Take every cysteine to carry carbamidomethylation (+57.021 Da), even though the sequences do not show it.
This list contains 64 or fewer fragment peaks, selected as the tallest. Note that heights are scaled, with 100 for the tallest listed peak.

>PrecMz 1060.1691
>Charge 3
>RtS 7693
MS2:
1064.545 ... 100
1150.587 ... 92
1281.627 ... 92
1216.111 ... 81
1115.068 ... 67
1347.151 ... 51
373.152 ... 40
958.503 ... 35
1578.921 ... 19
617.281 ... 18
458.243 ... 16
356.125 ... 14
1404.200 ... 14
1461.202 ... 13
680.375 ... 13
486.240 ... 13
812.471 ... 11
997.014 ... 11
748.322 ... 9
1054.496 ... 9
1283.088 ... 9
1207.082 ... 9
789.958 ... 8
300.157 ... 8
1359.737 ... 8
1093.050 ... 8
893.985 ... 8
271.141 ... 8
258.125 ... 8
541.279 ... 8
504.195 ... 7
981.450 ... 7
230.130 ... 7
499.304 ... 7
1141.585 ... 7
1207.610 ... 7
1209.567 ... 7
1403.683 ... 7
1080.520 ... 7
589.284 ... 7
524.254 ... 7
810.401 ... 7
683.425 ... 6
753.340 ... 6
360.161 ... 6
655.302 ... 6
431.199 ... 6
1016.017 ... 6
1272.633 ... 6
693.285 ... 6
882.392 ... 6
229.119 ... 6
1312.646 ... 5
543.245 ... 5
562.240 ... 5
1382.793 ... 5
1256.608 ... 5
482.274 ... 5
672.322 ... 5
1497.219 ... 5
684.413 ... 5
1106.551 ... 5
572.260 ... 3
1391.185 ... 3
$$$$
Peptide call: WADLMMMATPDELQADIYRDEIAPNIR, near certain
PTMs: none
Explained intensity: 78%
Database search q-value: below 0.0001
Order not shown by the fragments: W1-A2, L13-D16, I17-D20, I22-A23, P24-R27
Identified fragments: 1064.545 is y(18)++ | 1150.587 is y(20)++ | 1281.627 is y(22)++ | 1216.111 is y(21)++ | 1115.068 is y(19)++ | 1347.151 is y(23)++ | 373.152 is b(3) | 958.503 is y(16)++ | 617.281 is b(5) | 458.243 is a(4) | 1461.202 is y(25)++ | 680.375 is y(11)++ | 486.240 is b(4) | 812.471 is y(7) | 748.322 is b(6) | 1054.496 is precursor-NH3+++ | 300.157 is ADL internal | 1359.737 is y(11) | 893.985 is y(15)++ | 258.125 is b(2) | 230.130 is a(2) | 499.304 is y(4) | 1141.585 is y(20)-H2O++ | 1207.610 is y(21)-NH3++ | 1403.683 is y(24)++ | 589.284 is a(5) | 683.425 is y(6) | 360.161 is DLM internal | 431.199 is ADLM internal | 1016.017 is y(17)++ | 1272.633 is y(22)-H2O++ | 229.119 is DL internal | 482.274 is y(4)-NH3 | 1106.551 is y(19)-NH3++

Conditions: Digestion of the proteins employed trypsin. MS instrument: Q Exactive.